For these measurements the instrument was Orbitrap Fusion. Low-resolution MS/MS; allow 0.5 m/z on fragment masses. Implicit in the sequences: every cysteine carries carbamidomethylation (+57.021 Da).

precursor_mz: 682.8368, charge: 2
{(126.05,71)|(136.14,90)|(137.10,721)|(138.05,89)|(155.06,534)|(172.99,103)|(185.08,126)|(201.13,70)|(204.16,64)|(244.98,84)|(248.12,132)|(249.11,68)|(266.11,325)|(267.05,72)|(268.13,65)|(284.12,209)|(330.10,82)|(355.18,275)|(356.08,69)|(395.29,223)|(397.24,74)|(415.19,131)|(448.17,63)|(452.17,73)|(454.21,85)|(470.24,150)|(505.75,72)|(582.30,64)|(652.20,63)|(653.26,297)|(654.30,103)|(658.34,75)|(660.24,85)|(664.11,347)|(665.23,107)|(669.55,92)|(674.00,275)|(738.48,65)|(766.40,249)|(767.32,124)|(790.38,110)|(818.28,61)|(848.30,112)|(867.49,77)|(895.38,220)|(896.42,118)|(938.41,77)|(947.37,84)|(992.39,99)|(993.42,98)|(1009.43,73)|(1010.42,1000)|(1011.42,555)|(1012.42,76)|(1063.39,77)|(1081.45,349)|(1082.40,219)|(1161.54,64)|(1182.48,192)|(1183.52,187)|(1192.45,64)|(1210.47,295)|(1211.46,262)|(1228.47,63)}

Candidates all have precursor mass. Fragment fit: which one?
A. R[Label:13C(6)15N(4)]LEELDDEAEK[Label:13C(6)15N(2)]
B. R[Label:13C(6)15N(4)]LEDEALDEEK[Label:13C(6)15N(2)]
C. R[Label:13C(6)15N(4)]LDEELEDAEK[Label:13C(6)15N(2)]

C, that is, R[Label:13C(6)15N(4)]LDEELEDAEK[Label:13C(6)15N(2)].

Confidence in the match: confident
Peak identities:
m/z 1010.42: b8
m/z 137.10: y1-H2O
m/z 1011.42: b8 13C
m/z 155.06: y1
m/z 1081.45: b9
m/z 266.11: y2-H2O
m/z 653.26: b5
m/z 1210.47: b10
m/z 355.18: y3
m/z 674.00: precursor-H2O²⁺
m/z 1211.46: b10 13C
m/z 766.40: b6
m/z 395.29: b3
m/z 895.38: b7
m/z 1082.40: b9 13C
m/z 284.12: y2
m/z 1182.48: a10
m/z 470.24: y4
m/z 767.32: b6 13C
m/z 896.42: b7 13C
m/z 654.30: b5 13C
m/z 992.39: b8-H2O
m/z 867.49: a7
m/z 1063.39: b9-H2O
m/z 452.17: y4-H2O
m/z 505.75: b8²⁺
m/z 356.08: y3 13C
m/z 1192.45: b10-H2O
m/z 582.30: y5-NH3
m/z 448.17: b7²⁺